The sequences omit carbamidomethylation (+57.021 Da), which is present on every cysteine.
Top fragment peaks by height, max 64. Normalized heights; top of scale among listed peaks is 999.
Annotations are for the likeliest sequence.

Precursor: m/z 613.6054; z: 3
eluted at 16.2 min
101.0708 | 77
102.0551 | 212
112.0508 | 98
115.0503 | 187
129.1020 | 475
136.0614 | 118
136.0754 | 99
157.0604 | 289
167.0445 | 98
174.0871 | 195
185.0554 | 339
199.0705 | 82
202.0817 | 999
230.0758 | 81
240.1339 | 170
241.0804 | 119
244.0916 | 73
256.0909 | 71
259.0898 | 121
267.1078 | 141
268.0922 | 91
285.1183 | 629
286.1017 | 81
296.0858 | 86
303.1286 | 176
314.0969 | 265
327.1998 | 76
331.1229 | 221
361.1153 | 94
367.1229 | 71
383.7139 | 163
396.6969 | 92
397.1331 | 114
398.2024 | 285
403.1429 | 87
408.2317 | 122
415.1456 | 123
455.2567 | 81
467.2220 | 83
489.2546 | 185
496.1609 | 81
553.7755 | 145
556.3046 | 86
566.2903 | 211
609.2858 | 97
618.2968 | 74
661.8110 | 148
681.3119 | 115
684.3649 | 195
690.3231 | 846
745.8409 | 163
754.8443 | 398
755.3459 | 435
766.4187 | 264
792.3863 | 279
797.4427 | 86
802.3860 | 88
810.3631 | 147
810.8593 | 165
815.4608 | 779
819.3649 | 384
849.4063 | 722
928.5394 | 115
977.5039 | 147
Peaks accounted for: 467.2220 [y3 +REY], 566.2903 [y4 +V], 792.3863 [y6 +PE], 396.6969 [y6 2+], 849.4063 [y7 +G], 977.5039 [y8 +K], 489.2546 [y8 2+], 553.7755 [y9 2+ +E], 618.2968 [y10 2+ +E], 661.8110 [y11 2+ +S], 690.3231 [y12 2+ +G], 754.8443 [y13 2+ +E], 819.3649 [y14 2+ +E], 202.0817 [b2 +SN], 331.1229 [b3 +E], 609.2858 [y10-H2O 2+], 681.3119 [y12-H2O 2+], 745.8409 [y13-H2O 2+], 810.3631 [y14-H2O 2+], 810.8593 [y14-NH3 2+], 185.0554 [b2-NH3], 314.0969 [b3-NH3], 174.0871 [a2], 303.1286 [a3], 241.0804 [internal-EE-H2O], 244.0916 [internal-NE], 259.0898 [internal-EE], 403.1429 [internal-EEGS], 102.0551 [imm(E)], 136.0754 [imm(Y)], 755.3459 [y13 2+ isotope]
Proposed peptide: SNEEGSEEKGPEVREY
Posterior probability: 0.99
Could also be: none
Modified residues: none | Chemical formula: C75H115N21O33 | Mass error: -1.2 ppm | Matched intensity: 58% | Taxon: Homo sapiens | Precursor neutral mass: 1837.794 Da

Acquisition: Sample from Homo sapiens. Fragmentation by HCD.